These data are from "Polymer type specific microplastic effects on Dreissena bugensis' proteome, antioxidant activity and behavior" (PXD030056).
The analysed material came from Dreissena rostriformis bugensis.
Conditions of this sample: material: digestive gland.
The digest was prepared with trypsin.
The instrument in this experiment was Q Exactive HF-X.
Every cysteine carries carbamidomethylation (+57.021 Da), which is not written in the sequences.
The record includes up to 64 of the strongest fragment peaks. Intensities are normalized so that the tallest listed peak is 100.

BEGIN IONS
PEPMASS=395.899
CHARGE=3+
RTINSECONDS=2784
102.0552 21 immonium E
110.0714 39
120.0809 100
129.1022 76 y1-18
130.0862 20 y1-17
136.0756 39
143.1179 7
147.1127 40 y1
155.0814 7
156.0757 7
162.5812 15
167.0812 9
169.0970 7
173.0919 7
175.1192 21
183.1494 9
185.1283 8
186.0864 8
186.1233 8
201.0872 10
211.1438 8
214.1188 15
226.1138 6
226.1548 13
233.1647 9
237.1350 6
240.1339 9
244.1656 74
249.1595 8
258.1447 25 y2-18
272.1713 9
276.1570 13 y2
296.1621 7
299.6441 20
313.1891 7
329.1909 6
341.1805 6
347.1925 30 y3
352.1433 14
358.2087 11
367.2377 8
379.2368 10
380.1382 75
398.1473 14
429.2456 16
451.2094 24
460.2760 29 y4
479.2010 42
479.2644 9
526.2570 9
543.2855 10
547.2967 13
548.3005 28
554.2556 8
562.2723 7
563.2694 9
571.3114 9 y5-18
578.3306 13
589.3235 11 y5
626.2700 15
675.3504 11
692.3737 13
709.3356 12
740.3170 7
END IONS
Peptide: LKVANAELAEK
Assignment confidence: near certain
Elemental formula: C52H92N14O17
Matched intensity: 24%
From protein: Paramyosin (DPMN_112278, A0A9D4QQI0)
Location: 406-416